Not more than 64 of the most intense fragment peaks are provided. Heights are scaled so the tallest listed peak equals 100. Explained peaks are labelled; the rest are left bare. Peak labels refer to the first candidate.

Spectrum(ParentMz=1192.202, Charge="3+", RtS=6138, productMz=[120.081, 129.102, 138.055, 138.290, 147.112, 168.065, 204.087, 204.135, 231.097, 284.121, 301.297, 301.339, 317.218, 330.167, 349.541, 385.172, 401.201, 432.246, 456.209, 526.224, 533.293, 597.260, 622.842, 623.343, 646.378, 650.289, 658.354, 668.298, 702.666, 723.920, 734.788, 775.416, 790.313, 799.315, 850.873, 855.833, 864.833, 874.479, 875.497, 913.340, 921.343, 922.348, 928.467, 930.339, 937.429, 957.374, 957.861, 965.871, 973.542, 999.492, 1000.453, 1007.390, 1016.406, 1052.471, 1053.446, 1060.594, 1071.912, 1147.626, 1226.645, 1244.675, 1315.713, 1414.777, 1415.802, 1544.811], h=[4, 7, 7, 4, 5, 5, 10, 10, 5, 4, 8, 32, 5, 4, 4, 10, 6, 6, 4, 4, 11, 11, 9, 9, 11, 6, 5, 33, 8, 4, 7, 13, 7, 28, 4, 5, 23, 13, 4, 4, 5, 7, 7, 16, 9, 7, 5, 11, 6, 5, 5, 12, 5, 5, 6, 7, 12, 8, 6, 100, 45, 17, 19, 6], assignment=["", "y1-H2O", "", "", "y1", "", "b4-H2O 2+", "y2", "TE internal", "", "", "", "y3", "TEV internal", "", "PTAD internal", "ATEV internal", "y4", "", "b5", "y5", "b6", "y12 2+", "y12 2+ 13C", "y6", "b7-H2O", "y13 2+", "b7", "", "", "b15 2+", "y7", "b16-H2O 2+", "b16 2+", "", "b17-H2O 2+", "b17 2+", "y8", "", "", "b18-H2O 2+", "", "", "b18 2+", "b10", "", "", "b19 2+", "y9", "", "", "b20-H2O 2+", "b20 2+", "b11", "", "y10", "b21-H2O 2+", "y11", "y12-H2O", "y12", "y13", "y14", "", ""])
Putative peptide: TADHTAAPTADGDDEEMMATEVAPSSVVELTDLGK - 99%
Chemical formula: C147H236N38O61S2; Monoisotopic mass: 3573.5975 Da; Cleavages seen: 25 of 34; Protein: Exportin-5 (Xpo5, Q924C1); Position in protein: 982-1016

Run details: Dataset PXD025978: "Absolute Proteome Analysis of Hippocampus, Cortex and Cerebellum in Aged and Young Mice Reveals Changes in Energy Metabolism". The sample was sourced from Mus musculus. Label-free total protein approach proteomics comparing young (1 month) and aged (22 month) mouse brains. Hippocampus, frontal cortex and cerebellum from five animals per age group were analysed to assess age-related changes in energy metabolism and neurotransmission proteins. enzyme=trypsin. Fragmentation: HCD; instrument: Q Exactive HF.